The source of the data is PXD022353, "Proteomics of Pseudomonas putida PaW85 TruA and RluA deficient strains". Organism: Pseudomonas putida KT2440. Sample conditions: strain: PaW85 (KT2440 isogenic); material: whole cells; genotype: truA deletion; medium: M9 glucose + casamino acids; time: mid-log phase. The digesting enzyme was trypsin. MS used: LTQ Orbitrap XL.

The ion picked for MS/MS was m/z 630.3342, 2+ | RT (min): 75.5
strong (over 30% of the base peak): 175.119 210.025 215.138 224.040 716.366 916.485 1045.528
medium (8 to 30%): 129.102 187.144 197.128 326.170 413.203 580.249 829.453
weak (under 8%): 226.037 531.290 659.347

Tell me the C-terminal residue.
Arginine (R)

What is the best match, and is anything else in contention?
LTESIGQQVER, secure

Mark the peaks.
716.366 → y6
916.485 → y8
175.119 → y1
1045.528 → y9
215.138 → b2
187.144 → a2
197.128 → b2-H2O
829.453 → y7
326.170 → b3-H2O
413.203 → b4-H2O
659.347 → y5
531.290 → y4

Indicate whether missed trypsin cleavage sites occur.
Zero missed sites.